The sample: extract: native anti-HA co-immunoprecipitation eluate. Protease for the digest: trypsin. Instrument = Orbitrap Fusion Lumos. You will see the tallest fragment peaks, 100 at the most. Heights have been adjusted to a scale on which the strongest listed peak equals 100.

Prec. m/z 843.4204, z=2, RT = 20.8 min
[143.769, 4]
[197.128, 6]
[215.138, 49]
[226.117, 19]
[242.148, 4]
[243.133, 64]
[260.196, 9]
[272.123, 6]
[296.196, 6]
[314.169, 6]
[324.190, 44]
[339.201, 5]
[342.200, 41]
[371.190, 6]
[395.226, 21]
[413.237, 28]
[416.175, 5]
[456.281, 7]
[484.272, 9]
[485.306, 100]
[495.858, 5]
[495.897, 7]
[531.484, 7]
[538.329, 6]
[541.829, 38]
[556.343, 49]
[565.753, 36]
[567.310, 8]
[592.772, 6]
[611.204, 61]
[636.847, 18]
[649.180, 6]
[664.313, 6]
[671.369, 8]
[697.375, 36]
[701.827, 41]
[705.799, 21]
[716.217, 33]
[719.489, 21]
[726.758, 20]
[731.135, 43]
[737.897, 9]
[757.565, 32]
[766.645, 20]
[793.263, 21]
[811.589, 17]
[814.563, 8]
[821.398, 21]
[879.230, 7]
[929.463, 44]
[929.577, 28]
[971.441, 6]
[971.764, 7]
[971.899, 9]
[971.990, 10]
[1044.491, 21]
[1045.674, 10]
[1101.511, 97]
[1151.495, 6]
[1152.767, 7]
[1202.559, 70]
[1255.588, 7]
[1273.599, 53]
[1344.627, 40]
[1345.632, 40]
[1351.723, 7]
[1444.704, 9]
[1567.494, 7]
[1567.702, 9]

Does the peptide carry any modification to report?
No modifications to list.

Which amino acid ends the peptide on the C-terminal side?
K (lysine).

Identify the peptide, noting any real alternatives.
  EIVAATGDGSNDAPQLK - 99%

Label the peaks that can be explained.
215.138 a2, 226.117 int(PQ), 242.148 int(QL), 243.133 b2, 260.196 y2, 324.190 b3-H2O, 339.201 int(PQL), 342.200 b3, 395.226 b4-H2O, 413.237 b4, 456.281 a5, 484.272 b5, 485.306 y4, 556.343 y5, 567.310 b6-H2O, 592.772 y12-H2O^2+, 664.313 y14-NH3^2+, 671.369 y6, 929.463 y9, 1044.491 y10, 1101.511 y11, 1202.559 y12, 1255.588 y13-H2O, 1273.599 y13, 1344.627 y14, 1345.632 y14 iso1